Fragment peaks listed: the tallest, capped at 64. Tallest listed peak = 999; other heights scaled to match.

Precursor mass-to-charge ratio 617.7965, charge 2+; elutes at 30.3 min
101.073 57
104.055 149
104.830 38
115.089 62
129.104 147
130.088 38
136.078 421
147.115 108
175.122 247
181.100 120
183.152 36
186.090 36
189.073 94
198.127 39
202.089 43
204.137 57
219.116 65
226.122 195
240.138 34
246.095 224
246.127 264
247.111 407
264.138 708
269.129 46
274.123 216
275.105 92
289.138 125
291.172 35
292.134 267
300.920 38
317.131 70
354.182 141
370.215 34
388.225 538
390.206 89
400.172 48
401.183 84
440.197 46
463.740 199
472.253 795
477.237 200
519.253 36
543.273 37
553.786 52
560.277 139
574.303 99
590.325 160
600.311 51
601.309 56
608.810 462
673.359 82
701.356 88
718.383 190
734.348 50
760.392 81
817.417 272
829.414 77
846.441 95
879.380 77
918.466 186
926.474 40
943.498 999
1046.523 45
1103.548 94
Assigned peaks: 147.12 (y1 +K); 204.14 (y2 +G); 291.17 (y3 +S); 388.23 (y4 +P); 560.28 (y6 +GD); 673.36 (y7 +I); 760.39 (y8 +S); 817.42 (y9 +G); 918.47 (y10 +T); 1046.52 (y12 +GA); 1103.55 (y13 +G); 189.07 (b2 +MG); 246.10 (b3 +G); 317.13 (b4 +A); 129.10 (y1-H2O); 130.09 (y1-NH3); 370.22 (y4-H2O); 543.27 (y13-H2O 2+); 400.17 (b5-H2O); 289.14 (a4); 186.09 (GGA internal); 104.06 (imm. M)
Sequence: MGGATGSIGDPSGK
Reliability: high
Alternative assignments: nothing close
Molecular formula: C49H83N15O20S; Precursor mass error: +10.1 ppm; Share of listed intensity explained: 26%; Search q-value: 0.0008; Source protein: Tyrosine--tRNA ligase (tyrS, A0A1D2LXI2); Position in protein: 69-82; Taxon: Brochothrix thermosphacta; Observed mass: 1233.578 Da; Termini: one end was not made by the enzyme; Order not fixed by the main ion series: G9-D10

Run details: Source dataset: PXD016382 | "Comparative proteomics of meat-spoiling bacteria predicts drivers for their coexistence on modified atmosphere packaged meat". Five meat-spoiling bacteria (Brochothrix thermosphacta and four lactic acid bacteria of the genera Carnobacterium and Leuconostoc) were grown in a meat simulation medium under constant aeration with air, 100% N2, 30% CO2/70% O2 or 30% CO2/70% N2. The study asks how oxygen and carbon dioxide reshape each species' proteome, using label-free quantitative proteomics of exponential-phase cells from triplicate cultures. Cells lysed in 8 M urea by bead beating, reduced (DTT), alkylated (chloroacetamide), trypsin digested, desalted; nanoLC C18 50 min gradient on Q Exactive HF-X, DDA, HCD, positive mode, label-free quantification. Sample conditions: material: bacterial cells; medium: meat simulation medium; time: exponential growth phase. Protease: trypsin. Instrument: Q Exactive HF-X, HCD.